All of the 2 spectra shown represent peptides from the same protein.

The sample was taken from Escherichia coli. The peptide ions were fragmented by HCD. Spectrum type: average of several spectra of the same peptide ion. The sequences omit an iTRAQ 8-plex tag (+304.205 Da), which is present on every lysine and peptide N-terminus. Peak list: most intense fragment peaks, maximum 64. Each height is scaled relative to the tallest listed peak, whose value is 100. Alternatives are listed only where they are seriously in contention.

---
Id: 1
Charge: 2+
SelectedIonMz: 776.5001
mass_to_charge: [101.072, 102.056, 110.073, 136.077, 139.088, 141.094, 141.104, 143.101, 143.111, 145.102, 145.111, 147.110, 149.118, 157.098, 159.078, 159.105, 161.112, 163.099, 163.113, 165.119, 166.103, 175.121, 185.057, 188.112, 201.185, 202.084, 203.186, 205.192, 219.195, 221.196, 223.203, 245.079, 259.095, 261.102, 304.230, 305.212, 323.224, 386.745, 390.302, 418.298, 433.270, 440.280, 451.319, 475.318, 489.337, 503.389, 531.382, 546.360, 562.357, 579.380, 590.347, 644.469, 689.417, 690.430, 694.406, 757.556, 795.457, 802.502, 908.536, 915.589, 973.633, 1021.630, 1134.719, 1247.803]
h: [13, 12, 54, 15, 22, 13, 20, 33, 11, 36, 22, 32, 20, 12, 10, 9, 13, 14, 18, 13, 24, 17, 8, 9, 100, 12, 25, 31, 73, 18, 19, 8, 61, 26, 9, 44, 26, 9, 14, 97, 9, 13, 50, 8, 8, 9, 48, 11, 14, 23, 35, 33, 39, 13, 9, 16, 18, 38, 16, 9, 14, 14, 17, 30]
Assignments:
* 451.319 = y1
* 579.380 = y2
* 694.406 = y3
* 795.457 = y4
* 908.536 = y5
* 1021.630 = y6
* 1134.719 = y7
* 418.298 = b1
* 531.382 = b2
* 644.469 = b3
* 757.556 = b4
* 973.633 = b6
* 562.357 = y2-NH3
* 390.302 = a1
* 503.389 = a2
* 101.072 = immonium Q
* 305.212 = cleaved tag
Proposed peptides:
- LLLLTDQK, 99%

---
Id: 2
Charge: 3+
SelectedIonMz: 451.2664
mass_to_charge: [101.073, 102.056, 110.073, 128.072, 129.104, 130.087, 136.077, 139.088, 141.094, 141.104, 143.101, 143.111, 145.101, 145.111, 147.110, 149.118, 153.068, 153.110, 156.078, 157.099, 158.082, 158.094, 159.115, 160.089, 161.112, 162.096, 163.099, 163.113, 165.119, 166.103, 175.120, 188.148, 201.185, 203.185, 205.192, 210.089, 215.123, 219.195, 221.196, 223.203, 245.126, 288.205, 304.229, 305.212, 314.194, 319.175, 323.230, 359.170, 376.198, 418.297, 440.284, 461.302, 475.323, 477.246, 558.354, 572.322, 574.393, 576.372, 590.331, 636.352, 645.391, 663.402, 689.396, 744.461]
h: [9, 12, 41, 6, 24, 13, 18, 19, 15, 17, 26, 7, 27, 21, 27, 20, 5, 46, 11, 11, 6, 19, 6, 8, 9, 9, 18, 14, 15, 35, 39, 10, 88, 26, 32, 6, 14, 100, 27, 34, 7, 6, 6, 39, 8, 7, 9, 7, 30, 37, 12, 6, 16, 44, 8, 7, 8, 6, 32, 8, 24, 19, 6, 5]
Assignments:
* 175.120 = y1
* 319.175 = y3
* 160.089 = y3++
* 376.198 = y4
* 477.246 = y5
* 590.331 = y6
* 689.396 = y7
* 418.297 = b1
* 475.323 = b2
* 576.372 = b3
* 663.402 = b4
* 158.094 = y1-NH3
* 245.126 = y2-NH3
* 359.170 = y4-NH3
* 572.322 = y6-H2O
* 645.391 = b4-H2O
* 744.461 = b5-H2O
* 305.212 = cleaved tag
Proposed peptides:
- LGTSVLTGGSR, 99%

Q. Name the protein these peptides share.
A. Glutamate 5-kinase (proB, P0A7B5).

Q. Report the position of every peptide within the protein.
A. LGTSVLTGGSR (11-21), LLLLTDQK (165-172).

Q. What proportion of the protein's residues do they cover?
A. 19 of 367 residues (5%).